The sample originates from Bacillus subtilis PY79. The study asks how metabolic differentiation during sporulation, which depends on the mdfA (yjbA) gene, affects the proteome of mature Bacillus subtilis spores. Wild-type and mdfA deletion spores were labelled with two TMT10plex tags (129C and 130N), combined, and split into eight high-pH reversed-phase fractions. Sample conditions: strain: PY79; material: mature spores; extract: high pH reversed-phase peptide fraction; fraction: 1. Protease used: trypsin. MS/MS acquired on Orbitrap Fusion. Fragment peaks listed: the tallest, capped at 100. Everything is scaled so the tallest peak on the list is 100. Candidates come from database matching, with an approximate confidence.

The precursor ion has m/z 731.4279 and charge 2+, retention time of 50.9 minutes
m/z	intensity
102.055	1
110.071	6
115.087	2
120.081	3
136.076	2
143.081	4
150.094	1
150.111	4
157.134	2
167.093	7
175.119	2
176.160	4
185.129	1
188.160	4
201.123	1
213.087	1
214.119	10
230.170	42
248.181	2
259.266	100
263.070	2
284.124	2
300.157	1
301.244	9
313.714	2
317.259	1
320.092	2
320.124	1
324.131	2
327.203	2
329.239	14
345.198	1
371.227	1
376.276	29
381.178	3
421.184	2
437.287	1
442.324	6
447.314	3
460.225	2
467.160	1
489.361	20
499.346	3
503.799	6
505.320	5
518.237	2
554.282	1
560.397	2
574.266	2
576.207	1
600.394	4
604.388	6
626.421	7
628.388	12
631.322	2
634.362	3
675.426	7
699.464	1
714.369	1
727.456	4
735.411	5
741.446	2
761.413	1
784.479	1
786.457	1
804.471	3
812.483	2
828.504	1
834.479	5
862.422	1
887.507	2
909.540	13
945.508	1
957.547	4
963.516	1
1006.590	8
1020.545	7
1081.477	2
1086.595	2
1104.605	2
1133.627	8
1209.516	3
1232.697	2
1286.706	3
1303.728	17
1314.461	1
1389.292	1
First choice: [+229.1629]-VLGEVTEEK[+229.1629] 99%
Modifications: a TMT 6/10/11-plex tag on the N-terminus and a TMT 6/10/11-plex tag on K9 | Molecular formula: C59[13C]8H114N12[15N]2O21 | Precursor mass error: -5.4 ppm | Bonds covered: 8 of 8 | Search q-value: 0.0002 | Organism: Bacillus subtilis | Order taken from the database: none
Matched peaks: 102.055 is immonium E; 230.170 is whole tag; 300.157 is internal-LGE; 301.244 is a1+; 329.239 is b1+; 376.276 is y1+; 442.324 is b2+; 499.346 is b3+; 505.320 is y2+; 600.394 is a4+; 628.388 is b4+; 634.362 is y3+; 699.464 is a5+; 727.456 is b5+; 735.411 is y4+; 828.504 is b6+; 834.479 is y5+; 945.508 is y6-H2O+; 957.547 is b7+; 963.516 is y6+; 1020.545 is y7+; 1086.595 is b8+; 1133.627 is y8+